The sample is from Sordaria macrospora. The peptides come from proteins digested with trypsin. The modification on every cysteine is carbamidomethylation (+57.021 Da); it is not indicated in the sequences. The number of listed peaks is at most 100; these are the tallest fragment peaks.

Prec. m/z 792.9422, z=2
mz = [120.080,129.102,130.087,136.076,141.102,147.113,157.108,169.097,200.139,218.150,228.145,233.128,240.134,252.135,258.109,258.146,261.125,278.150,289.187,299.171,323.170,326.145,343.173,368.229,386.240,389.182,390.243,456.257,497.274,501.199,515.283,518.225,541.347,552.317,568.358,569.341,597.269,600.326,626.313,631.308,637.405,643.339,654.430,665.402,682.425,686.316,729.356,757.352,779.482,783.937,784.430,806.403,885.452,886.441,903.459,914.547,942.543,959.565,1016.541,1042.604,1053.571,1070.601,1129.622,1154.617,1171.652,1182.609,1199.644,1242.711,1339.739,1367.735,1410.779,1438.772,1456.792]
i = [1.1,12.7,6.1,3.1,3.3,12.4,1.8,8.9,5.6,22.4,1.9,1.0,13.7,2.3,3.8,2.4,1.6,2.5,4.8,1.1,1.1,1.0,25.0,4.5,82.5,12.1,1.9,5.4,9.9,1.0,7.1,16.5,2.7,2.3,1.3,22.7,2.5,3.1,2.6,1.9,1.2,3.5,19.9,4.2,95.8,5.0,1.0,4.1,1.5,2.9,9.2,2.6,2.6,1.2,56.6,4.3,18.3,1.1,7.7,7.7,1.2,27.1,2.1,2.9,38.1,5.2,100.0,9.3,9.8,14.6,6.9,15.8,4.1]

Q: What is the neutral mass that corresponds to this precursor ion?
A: 1583.870 Da, found by subtracting 1.00728 from the m/z and multiplying the difference by 2.

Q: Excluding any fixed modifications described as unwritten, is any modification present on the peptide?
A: No, none.

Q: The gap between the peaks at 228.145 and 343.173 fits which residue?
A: The gap is 115.028, which matches aspartate (D), residue mass 115.027.

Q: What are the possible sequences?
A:
1) RADLIIPYQEPAAK, confident

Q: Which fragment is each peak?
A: 147.113 (y1) | 218.150 (y2) | 289.187 (y3) | 386.240 (y4) | 515.283 (y5) | 643.339 (y6) | 806.403 (y7) | 903.459 (y8) | 1016.541 (y9) | 1129.622 (y10) | 1242.711 (y11) | 228.145 (b2) | 343.173 (b3) | 456.257 (b4) | 569.341 (b5) | 682.425 (b6) | 779.482 (b7) | 390.243 (b7²⁺) | 942.543 (b8) | 1070.601 (b9) | 1199.644 (b10) | 600.326 (b10²⁺) | 1367.735 (b12) | 1438.772 (b13) | 129.102 (y1-H2O) | 130.087 (y1-NH3) | 200.139 (y2-H2O) | 368.229 (y4-H2O) | 497.274 (y5-H2O) | 626.313 (y6-NH3) | 885.452 (y8-H2O) | 1339.739 (y12-H2O) | 326.145 (b3-NH3) | 552.317 (b5-NH3) | 665.402 (b6-NH3) | 1053.571 (b9-NH3) | 1182.609 (b10-NH3) | 541.347 (a5) | 654.430 (a6) | 914.547 (a8) | 1042.604 (a9) | 1171.652 (a10) | 1410.779 (a13) | 783.937 (p-H2O²⁺) | 784.430 (p-NH3²⁺) | 141.102 (int(PA-CO)) | 169.097 (int(PA)) | 233.128 (int(PY-CO)) | 240.134 (int(PAA)) | 258.109 (int(QE)) | 261.125 (int(PY)) | 389.182 (int(PYQ)) | 518.225 (int(PYQE)) | 686.316 (int(PYQEPA)) | 136.076 (immonium Y)

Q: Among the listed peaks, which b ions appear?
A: b2, b3, b4, b5, b6, b7, b8, b9, b10, b12 and b13.

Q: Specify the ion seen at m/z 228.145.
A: The peak at m/z 228.145 is the ion b2, which here means the first 2 residues (RA), charge 1+.